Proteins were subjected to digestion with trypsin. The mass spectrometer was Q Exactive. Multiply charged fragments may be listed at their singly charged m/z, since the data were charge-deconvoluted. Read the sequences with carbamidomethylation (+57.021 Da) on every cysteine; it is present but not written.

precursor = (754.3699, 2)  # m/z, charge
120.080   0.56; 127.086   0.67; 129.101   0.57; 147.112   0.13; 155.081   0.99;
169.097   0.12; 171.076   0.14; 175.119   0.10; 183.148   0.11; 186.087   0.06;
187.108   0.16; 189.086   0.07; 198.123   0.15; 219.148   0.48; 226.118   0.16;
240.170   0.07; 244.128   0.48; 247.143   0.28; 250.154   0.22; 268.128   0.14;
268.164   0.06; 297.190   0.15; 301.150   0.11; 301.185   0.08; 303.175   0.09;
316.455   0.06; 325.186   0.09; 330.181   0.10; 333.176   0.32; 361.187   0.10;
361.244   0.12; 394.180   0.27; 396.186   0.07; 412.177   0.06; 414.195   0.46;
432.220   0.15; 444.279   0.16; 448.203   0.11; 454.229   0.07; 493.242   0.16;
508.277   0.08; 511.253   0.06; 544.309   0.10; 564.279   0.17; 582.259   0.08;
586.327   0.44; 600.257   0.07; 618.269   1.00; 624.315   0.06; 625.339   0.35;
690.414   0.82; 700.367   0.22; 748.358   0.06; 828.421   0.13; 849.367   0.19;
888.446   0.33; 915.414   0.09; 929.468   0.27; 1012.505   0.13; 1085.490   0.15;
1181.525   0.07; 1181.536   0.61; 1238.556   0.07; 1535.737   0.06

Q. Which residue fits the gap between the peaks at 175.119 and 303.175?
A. A gap of 128.056 fits glutamine (Q), residue mass 128.059.

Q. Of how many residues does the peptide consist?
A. 13 residues long.

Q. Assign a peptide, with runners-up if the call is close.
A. FVNAM[+15.9949]TQNPSVQR
Conf.: confident, 99%

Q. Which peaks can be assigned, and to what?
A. 120.080 is imm(F), 175.119 is y1, 219.148 is a2, 247.143 is b2, 303.175 is y2, 361.187 is b3, 432.220 is b4, 586.327 is y5, 700.367 is y6, 828.421 is y7, 929.468 is y8, 1012.505 is y9-CH4SO

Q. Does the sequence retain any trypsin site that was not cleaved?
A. No, none.

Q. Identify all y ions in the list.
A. y1, y2, y5, y6, y7 and y8.